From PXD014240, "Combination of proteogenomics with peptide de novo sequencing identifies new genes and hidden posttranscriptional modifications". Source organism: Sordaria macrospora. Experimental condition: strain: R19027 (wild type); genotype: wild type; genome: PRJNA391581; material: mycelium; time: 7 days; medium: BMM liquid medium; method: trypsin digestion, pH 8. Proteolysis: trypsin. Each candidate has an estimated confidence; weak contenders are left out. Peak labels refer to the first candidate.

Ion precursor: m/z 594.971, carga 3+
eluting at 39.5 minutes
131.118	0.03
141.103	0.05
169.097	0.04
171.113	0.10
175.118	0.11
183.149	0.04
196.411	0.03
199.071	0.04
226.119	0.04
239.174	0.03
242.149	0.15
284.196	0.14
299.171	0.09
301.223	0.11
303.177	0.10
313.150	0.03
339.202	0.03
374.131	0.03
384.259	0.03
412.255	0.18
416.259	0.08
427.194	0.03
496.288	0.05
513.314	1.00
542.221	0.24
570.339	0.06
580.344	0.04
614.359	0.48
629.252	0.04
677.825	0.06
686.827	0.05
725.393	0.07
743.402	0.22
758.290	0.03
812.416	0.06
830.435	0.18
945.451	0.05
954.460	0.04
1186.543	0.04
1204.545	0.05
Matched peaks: internal PA-CO (141.103), internal PA (169.097), b2 (171.113), y1 (175.118), internal QP (226.119), internal LQ (242.149), b3 (284.196), y5-NH3 2+ (299.171), y2 (303.177), internal PAGS (313.150), internal LQP (339.202), internal GSND (374.131), a4 (384.259), b4 (412.255), y3 (416.259), internal PAGSN (427.194), y4-NH3 (496.288), y4 (513.314), internal PAGSND (542.221), b6 (580.344), y5 (614.359), y6-H2O (725.393), y6 (743.402), y7 (830.435)
Putative peptide: LGLQPAGSNDSETPIQR
Reliability: secure, 99%
Molecular formula: C74H123N23O28; Explained intensity: 82%; Cleavages seen: 11 of 16; Order not fixed by the main ion series: L1-G2, P5-A6, G7-D10